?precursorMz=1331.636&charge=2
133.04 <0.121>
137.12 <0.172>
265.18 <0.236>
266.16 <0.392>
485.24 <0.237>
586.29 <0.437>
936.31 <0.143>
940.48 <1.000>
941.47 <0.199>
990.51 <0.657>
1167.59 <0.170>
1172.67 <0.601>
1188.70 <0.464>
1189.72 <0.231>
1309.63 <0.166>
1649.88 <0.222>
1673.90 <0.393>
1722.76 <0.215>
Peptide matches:
* LVC(+57.02)SGENDNHGQIANLPSAVTSDQK(+8.01) (0.60)
* something else (0.40)
Neutral mass: 2661.257 Da
Labelled peaks: {"Imm-C(cam)": 133.04, "y1-H2O": 137.12, "y2-H2O": 265.18, "y2-NH3": 266.16, "y4": 485.24, "y5": 586.29, "y9": 940.48, "y11": 1167.59, "y16": 1673.90, "b16": 1722.76}

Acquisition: Species of origin: Homo sapiens. Recorded for this sample: strain: HEK293T; material: nuclear extract pull-down; extract: mononucleosome pull-down, in-gel digest; bait: H2AK119ub1 mononucleosome and unmodified H2A mononucleosome mixed. Digestion: trypsin. Tandem mass spectra were obtained on Q Exactive by means of HCD fragmentation.